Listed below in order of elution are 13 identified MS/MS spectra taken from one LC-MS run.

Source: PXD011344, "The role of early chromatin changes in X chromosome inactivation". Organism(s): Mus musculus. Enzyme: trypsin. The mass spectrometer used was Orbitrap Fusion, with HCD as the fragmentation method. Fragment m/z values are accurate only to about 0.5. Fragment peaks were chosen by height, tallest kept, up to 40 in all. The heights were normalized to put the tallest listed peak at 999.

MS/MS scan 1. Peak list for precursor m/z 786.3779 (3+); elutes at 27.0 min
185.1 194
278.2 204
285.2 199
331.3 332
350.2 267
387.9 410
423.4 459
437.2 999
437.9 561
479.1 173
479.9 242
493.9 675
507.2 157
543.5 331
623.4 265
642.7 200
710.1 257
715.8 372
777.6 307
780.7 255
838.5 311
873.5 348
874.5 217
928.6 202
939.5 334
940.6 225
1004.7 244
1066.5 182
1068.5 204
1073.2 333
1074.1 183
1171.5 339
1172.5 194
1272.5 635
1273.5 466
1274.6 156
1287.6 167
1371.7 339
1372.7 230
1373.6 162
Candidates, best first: {"VLHEAEGHIVTCETNTGEVYR": "99%"}
Order taken from the database: V1-L2, E4-H8, N15-T16, G17-E18, V19-R21
Peak labels:
185.1 194 a2
278.2 204 none
285.2 199 none
331.3 332 none
350.2 267 b3
387.9 410 none
423.4 459 none
437.2 999 y3
437.9 561 none
479.1 173 none
479.9 242 none
493.9 675 b9^2+
507.2 157 none
543.5 331 b10^2+
623.4 265 y5
642.7 200 none
710.1 257 b13^2+
715.8 372 y19^3+
777.6 307 none
780.7 255 precursor-H2O^3+
838.5 311 y7
873.5 348 b8
874.5 217 b8 iso1
928.6 202 none
939.5 334 y8
940.6 225 y8 iso1
1004.7 244 y18^2+
1066.5 182 none
1068.5 204 y9
1073.2 333 y19^2+
1074.1 183 none
1171.5 339 y10
1172.5 194 y10 iso1
1272.5 635 y11
1273.5 466 y11 iso1
1274.6 156 none
1287.6 167 none
1371.7 339 y12
1372.7 230 y12 iso1
1373.6 162 none

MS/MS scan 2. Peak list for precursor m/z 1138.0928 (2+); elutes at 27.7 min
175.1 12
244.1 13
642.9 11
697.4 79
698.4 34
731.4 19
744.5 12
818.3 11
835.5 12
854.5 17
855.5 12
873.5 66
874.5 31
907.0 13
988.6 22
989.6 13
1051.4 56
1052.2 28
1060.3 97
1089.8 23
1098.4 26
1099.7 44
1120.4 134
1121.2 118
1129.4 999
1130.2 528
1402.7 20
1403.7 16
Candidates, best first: {"RTPVKDRFSAEDEALSNIAR": "90%"}
Order taken from the database: T2-D6, R7-E11, A14-A19
Peak labels:
175.1 12 y1
244.1 13 none
642.9 11 none
697.4 79 b6
698.4 34 b6 iso1
731.4 19 none
744.5 12 y7
818.3 11 none
835.5 12 none
854.5 17 none
855.5 12 none
873.5 66 y8
874.5 31 y8 iso1
907.0 13 none
988.6 22 y9
989.6 13 y9 iso1
1051.4 56 none
1052.2 28 none
1060.3 97 y19^2+
1089.8 23 none
1098.4 26 none
1099.7 44 y10-H2O
1120.4 134 none
1121.2 118 none
1129.4 999 precursor-H2O^2+
1130.2 528 none
1402.7 20 b12
1403.7 16 b12 iso1

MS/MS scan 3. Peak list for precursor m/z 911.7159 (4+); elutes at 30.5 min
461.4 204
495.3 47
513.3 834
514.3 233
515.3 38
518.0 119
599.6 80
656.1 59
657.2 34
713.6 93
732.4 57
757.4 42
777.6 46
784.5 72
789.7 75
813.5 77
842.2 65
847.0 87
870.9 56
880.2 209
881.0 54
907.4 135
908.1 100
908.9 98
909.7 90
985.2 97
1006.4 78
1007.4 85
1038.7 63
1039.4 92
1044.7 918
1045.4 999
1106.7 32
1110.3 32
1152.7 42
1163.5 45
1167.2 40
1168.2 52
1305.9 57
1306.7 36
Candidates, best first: {"RTGQPMIHIYLDKETGKPKGDATVSYEDPPTAK": "99%"}
Order taken from the database: R1-I7, T15-K17, P18-T23, S25-Y26, E27-D28, P29-K33
Peak labels:
461.4 204 b8^2+
495.3 47 y5-H2O
513.3 834 y5
514.3 233 y5 iso1
515.3 38 none
518.0 119 b9^2+
599.6 80 b10^2+
656.1 59 b11^2+
657.2 34 none
713.6 93 b12^2+
732.4 57 none
757.4 42 y7
777.6 46 b13^2+
784.5 72 b7
789.7 75 none
813.5 77 none
842.2 65 b14^2+
847.0 87 b23^3+
870.9 56 none
880.2 209 b24^3+
881.0 54 none
907.4 135 precursor-H2O^4+
908.1 100 none
908.9 98 none
909.7 90 none
985.2 97 b17^2+
1006.4 78 none
1007.4 85 y9
1038.7 63 none
1039.4 92 none
1044.7 918 b28^3+
1045.4 999 none
1106.7 32 y10
1110.3 32 y21^2+
1152.7 42 none
1163.5 45 none
1167.2 40 none
1168.2 52 none
1305.9 57 y24^2+
1306.7 36 none

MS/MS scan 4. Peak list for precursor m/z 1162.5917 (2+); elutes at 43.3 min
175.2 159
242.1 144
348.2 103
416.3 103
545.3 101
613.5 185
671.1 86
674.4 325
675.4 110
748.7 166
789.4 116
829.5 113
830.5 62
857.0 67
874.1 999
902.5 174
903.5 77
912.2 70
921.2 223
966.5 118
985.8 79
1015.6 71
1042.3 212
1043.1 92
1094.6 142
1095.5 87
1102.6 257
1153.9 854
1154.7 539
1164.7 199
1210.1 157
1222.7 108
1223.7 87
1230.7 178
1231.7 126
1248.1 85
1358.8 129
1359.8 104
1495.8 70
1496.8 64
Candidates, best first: {"LQLEETDHQKSILDEELQR": "99%"}
Order taken from the database: L1-Q2, T6-D7, L17-Q18
Peak labels:
175.2 159 y1
242.1 144 b2
348.2 103 none
416.3 103 y3
545.3 101 y4
613.5 185 b5
671.1 86 y11-H2O^2+
674.4 325 y5
675.4 110 y5 iso1
748.7 166 y12^2+
789.4 116 y6
829.5 113 b7
830.5 62 b7 iso1
857.0 67 none
874.1 999 none
902.5 174 y7
903.5 77 y7 iso1
912.2 70 y15-H2O^2+
921.2 223 y15^2+
966.5 118 b8
985.8 79 y16^2+
1015.6 71 y8
1042.3 212 y17^2+
1043.1 92 none
1094.6 142 b9
1095.5 87 b9 iso1
1102.6 257 y9
1153.9 854 precursor-H2O^2+
1154.7 539 none
1164.7 199 none
1210.1 157 none
1222.7 108 b10
1223.7 87 b10 iso1
1230.7 178 y10
1231.7 126 y10 iso1
1248.1 85 none
1358.8 129 y11
1359.8 104 y11 iso1
1495.8 70 y12
1496.8 64 y12 iso1

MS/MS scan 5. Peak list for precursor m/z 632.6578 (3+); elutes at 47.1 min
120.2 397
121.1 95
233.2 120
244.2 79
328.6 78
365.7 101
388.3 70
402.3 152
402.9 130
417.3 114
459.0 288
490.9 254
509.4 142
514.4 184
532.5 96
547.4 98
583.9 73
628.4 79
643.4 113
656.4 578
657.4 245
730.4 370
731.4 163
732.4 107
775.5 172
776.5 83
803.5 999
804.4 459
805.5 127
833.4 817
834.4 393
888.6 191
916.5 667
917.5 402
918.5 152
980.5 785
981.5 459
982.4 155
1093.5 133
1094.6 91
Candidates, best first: {"RPPSAFFLFCSENRPK": "99%"}
Order taken from the database: R1-A5, N13-R14, P15-K16
Peak labels:
120.2 397 F immonium
121.1 95 none
233.2 120 none
244.2 79 y2
328.6 78 b6^2+
365.7 101 y6^2+ or y9^3+
388.3 70 none
402.3 152 b7^2+
402.9 130 none
417.3 114 y7^2+
459.0 288 b8^2+
490.9 254 y8^2+
509.4 142 b5
514.4 184 y4
532.5 96 b9^2+
547.4 98 y9^2+
583.9 73 b10^2+
628.4 79 a6
643.4 113 y5
656.4 578 b6
657.4 245 b6 iso1
730.4 370 y6
731.4 163 y6 iso1
732.4 107 none
775.5 172 a7
776.5 83 none
803.5 999 b7
804.4 459 b7 iso1
805.5 127 none
833.4 817 y7
834.4 393 y7 iso1
888.6 191 none
916.5 667 b8
917.5 402 b8 iso1
918.5 152 none
980.5 785 y8
981.5 459 y8 iso1
982.4 155 none
1093.5 133 y9
1094.6 91 y9 iso1

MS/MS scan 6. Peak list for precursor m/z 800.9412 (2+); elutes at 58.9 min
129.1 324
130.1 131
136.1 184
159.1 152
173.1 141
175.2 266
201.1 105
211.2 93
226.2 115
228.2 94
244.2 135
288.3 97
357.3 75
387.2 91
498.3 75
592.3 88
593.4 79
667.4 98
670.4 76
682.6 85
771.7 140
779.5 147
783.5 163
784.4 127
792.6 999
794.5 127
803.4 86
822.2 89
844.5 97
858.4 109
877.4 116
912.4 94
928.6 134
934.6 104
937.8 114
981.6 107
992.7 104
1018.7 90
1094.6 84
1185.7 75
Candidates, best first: {"RVNQAIWLLCTGAR": "90%"}
Order taken from the database: R1-Q4, A5-I6, W7-L8, C10-A13
Peak labels:
129.1 324 a1
130.1 131 none
136.1 184 none
159.1 152 W immonium
173.1 141 none
175.2 266 y1
201.1 105 none
211.2 93 none
226.2 115 none
228.2 94 a2 or y2-H2O
244.2 135 none
288.3 97 none
357.3 75 none
387.2 91 y4-NH3
498.3 75 b4
592.3 88 none
593.4 79 none
667.4 98 none
670.4 76 none
682.6 85 b6
771.7 140 none
779.5 147 none
783.5 163 none
784.4 127 none
792.6 999 none
794.5 127 none
803.4 86 none
822.2 89 none
844.5 97 none
858.4 109 none
877.4 116 none
912.4 94 none
928.6 134 none
934.6 104 none
937.8 114 none
981.6 107 b8
992.7 104 none
1018.7 90 none
1094.6 84 b9
1185.7 75 none

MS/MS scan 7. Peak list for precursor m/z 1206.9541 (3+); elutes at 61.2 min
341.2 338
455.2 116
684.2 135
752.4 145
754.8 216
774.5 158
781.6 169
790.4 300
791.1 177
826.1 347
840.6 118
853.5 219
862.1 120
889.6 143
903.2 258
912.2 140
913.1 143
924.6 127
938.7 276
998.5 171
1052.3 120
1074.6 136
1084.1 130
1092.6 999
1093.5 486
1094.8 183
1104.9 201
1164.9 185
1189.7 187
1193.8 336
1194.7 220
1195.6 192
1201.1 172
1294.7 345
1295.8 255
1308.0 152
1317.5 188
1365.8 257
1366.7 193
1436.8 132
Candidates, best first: {"EKLAQQQANAAAAAAAAAATATSTAATTPAAAAQQNPPK": "90%"}
Order taken from the database: E1-A14, A19-T20, A21-T22, S23-T24, P29-A30, A32-Q35, P37-K39
Peak labels:
341.2 338 y3
455.2 116 y4
684.2 135 b14^2+
752.4 145 none
754.8 216 none
774.5 158 none
781.6 169 none
790.4 300 b17^2+
791.1 177 none
826.1 347 b18^2+
840.6 118 none
853.5 219 y8
862.1 120 none
889.6 143 none
903.2 258 none
912.2 140 b20^2+
913.1 143 none
924.6 127 y9
938.7 276 b21-H2O^2+
998.5 171 b22^2+
1052.3 120 none
1074.6 136 y11-H2O
1084.1 130 none
1092.6 999 y11
1093.5 486 y11 iso1
1094.8 183 none
1104.9 201 none
1164.9 185 none
1189.7 187 none
1193.8 336 y12
1194.7 220 y12 iso1
1195.6 192 none
1201.1 172 precursor-H2O^3+
1294.7 345 y13
1295.8 255 none
1308.0 152 none
1317.5 188 none
1365.8 257 y14
1366.7 193 none
1436.8 132 y15

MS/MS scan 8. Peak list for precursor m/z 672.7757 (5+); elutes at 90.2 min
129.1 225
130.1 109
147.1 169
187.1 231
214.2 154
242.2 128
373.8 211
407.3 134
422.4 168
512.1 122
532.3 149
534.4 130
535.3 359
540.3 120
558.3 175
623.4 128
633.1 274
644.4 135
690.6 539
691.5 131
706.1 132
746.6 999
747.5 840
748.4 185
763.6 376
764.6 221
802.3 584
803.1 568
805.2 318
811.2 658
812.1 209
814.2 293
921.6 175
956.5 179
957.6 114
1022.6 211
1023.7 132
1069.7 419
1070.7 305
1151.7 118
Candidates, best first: {"TIRYPDPLIKVNDTIQIDLETGKITDFIK": "99%"}
Order taken from the database: T1-Y4, P5-D6, K10-N12, Q16-I17, G22-I24, T25-D26, F27-I28
Peak labels:
129.1 225 y1-H2O
130.1 109 none
147.1 169 y1
187.1 231 a2
214.2 154 none
242.2 128 y2-H2O
373.8 211 b6^2+
407.3 134 y3
422.4 168 b7^2+
512.1 122 y9^2+
532.3 149 none
534.4 130 b4
535.3 359 none
540.3 120 none
558.3 175 none
623.4 128 y5
633.1 274 y11^2+
644.4 135 none
690.6 539 y12^2+
691.5 131 none
706.1 132 b12^2+
746.6 999 b6
747.5 840 none
748.4 185 none
763.6 376 b13^2+
764.6 221 none
802.3 584 y21^3+
803.1 568 none
805.2 318 b14-H2O^2+
811.2 658 y14^2+
812.1 209 none
814.2 293 b14^2+
921.6 175 y8
956.5 179 b8
957.6 114 b8 iso1
1022.6 211 y9
1023.7 132 y9 iso1
1069.7 419 b9
1070.7 305 b9 iso1
1151.7 118 y10

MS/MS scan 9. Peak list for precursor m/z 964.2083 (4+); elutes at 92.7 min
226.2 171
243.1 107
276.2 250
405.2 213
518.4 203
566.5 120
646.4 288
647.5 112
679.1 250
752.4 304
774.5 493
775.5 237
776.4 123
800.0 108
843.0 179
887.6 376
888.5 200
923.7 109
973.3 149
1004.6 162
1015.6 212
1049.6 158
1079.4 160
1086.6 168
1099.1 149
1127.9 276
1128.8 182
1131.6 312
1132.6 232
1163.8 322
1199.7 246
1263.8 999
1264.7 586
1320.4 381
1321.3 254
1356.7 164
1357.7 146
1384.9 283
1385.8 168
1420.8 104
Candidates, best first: {"AENTQEELREFQEGSREYEAELEAQLQQIETR": "90%"}
Order taken from the database: A1-Y18, T31-R32
Peak labels:
226.2 171 none
243.1 107 none
276.2 250 y2
405.2 213 y3
518.4 203 y4
566.5 120 none
646.4 288 y5
647.5 112 y5 iso1
679.1 250 none
752.4 304 none
774.5 493 y6
775.5 237 y6 iso1
776.4 123 none
800.0 108 b20^3+
843.0 179 b21^3+
887.6 376 y7
888.5 200 y7 iso1
923.7 109 b23^3+
973.3 149 none
1004.6 162 none
1015.6 212 y8
1049.6 158 none
1079.4 160 none
1086.6 168 y9
1099.1 149 b18^2+
1127.9 276 none
1128.8 182 none
1131.6 312 none
1132.6 232 none
1163.8 322 b19^2+
1199.7 246 none
1263.8 999 b21^2+
1264.7 586 none
1320.4 381 b22^2+
1321.3 254 none
1356.7 164 none
1357.7 146 none
1384.9 283 b23^2+
1385.8 168 none
1420.8 104 none

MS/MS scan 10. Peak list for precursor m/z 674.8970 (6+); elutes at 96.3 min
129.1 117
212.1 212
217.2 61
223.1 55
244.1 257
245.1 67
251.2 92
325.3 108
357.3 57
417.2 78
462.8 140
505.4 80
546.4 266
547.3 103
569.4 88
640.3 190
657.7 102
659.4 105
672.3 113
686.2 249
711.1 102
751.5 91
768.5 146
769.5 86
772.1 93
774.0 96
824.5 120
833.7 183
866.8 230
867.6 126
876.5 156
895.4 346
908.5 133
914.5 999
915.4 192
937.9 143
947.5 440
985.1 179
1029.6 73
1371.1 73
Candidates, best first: {"HLQLAIRNDEELNKLLGRVTIAQGGVLPNIQAVLLPK": "90%"}
Order taken from the database: H1-L2, Q3-R7, N8-T20, I21-Q23, P28-I30, V33-L34, P36-K37
Peak labels:
129.1 117 y1-H2O
212.1 212 none
217.2 61 none
223.1 55 a2
244.1 257 y2
245.1 67 none
251.2 92 b2
325.3 108 none
357.3 57 y3
417.2 78 b7^2+
462.8 140 none
505.4 80 none
546.4 266 none
547.3 103 none
569.4 88 y5
640.3 190 y6
657.7 102 none
659.4 105 b6-NH3
672.3 113 none
686.2 249 none
711.1 102 none
751.5 91 y7-NH3
768.5 146 y7
769.5 86 y7 iso1
772.1 93 b20^3+
774.0 96 b13^2+ or y15^2+
824.5 120 none
833.7 183 y24^3+ or b22^3+
866.8 230 none
867.6 126 none
876.5 156 b23^3+
895.4 346 b24^3+
908.5 133 none
914.5 999 b25^3+
915.4 192 none
937.9 143 none
947.5 440 b26^3+
985.1 179 b27^3+
1029.6 73 none
1371.1 73 b25^2+

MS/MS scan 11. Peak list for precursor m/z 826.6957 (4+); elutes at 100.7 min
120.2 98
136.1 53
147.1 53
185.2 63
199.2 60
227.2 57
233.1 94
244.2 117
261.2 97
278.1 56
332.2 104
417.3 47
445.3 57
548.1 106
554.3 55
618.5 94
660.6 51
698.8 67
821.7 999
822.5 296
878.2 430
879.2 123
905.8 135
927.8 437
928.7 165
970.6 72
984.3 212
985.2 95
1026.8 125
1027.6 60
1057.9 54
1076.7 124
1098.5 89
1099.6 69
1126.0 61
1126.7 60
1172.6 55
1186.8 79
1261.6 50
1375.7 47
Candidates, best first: {"FLAIVTESAGGGSFLVIPLEQTGRIEPNYPK": "90%"}
Order taken from the database: F1-L2, V5-A9, G10-S13, P18-E26, P27-Y29
Peak labels:
120.2 98 F immonium
136.1 53 Y immonium
147.1 53 y1
185.2 63 none
199.2 60 none
227.2 57 y2-NH3
233.1 94 a2
244.2 117 y2
261.2 97 b2
278.1 56 none
332.2 104 b3
417.3 47 a4
445.3 57 b4
548.1 106 none
554.3 55 none
618.5 94 y5
660.6 51 none
698.8 67 none
821.7 999 y14^2+
822.5 296 none
878.2 430 y15^2+
879.2 123 none
905.8 135 none
927.8 437 y16^2+
928.7 165 none
970.6 72 none
984.3 212 y17^2+
985.2 95 none
1026.8 125 none
1027.6 60 none
1057.9 54 y18^2+
1076.7 124 none
1098.5 89 none
1099.6 69 none
1126.0 61 none
1126.7 60 none
1172.6 55 b13-H2O
1186.8 79 y22^2+
1261.6 50 none
1375.7 47 none

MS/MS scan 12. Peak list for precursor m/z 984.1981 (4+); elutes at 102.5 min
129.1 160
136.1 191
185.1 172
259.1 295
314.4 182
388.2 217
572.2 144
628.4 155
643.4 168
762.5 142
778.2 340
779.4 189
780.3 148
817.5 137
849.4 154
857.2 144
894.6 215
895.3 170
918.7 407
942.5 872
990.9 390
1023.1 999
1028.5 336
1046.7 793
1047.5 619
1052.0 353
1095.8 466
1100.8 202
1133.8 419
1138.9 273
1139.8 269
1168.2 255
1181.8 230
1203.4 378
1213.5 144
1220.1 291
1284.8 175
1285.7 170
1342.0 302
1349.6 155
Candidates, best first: {"EM[Oxidation]EENFALEAANYEDTIGRLQDEIQNMKEEMAR": "90%"}
Order taken from the database: E1-M2, E3-N5, F6-E9, D15-N26, M27-R33
Peak labels:
129.1 160 none
136.1 191 Y immonium
185.1 172 none
259.1 295 b2-H2O
314.4 182 none
388.2 217 b3-H2O
572.2 144 none
628.4 155 none
643.4 168 none
762.5 142 none
778.2 340 b6-H2O
779.4 189 b6-H2O iso1
780.3 148 none
817.5 137 none
849.4 154 b7-H2O
857.2 144 y21^3+
894.6 215 y7
895.3 170 y22^3+
918.7 407 none
942.5 872 y24^3+
990.9 390 none
1023.1 999 none
1028.5 336 none
1046.7 793 none
1047.5 619 none
1052.0 353 none
1095.8 466 y28^3+
1100.8 202 b19^2+ or b28^3+
1133.8 419 none
1138.9 273 y19^2+
1139.8 269 none
1168.2 255 none
1181.8 230 none
1203.4 378 y20^2+
1213.5 144 none
1220.1 291 y31^3+
1284.8 175 none
1285.7 170 none
1342.0 302 y22^2+
1349.6 155 none

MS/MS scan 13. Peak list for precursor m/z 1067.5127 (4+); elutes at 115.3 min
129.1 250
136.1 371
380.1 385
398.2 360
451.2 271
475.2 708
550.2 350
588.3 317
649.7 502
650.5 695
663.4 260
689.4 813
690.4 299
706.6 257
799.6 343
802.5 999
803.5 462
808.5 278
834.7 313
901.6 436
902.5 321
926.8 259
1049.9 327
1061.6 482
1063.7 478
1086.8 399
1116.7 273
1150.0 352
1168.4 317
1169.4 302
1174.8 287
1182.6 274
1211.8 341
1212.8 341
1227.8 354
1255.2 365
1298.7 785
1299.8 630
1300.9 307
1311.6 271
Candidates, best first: {"LCYVALDFENEM[Oxidation]ATAASSSSLEKSYELPDGQVITIGNER": "90%"}
Order taken from the database: L1-Y3, V4-A5, D7-A16, S18-E22, K23-E26, P28-D29, G30-Q31, G36-R39
Peak labels:
129.1 250 none
136.1 371 Y immonium
380.1 385 b3
398.2 360 none
451.2 271 a4 or y8^2+
475.2 708 y4
550.2 350 b5
588.3 317 y5
649.7 502 none
650.5 695 none
663.4 260 b6
689.4 813 y6
690.4 299 y6 iso1
706.6 257 y13^2+
799.6 343 none
802.5 999 y7
803.5 462 y7 iso1
808.5 278 none
834.7 313 none
901.6 436 y8
902.5 321 y8 iso1
926.8 259 none
1049.9 327 none
1061.6 482 none
1063.7 478 none
1086.8 399 y10
1116.7 273 none
1150.0 352 none
1168.4 317 b10 or y21^2+
1169.4 302 none
1174.8 287 b22^2+
1182.6 274 none
1211.8 341 y22^2+
1212.8 341 none
1227.8 354 none
1255.2 365 y23^2+
1298.7 785 y12
1299.8 630 y12 iso1
1300.9 307 none
1311.6 271 none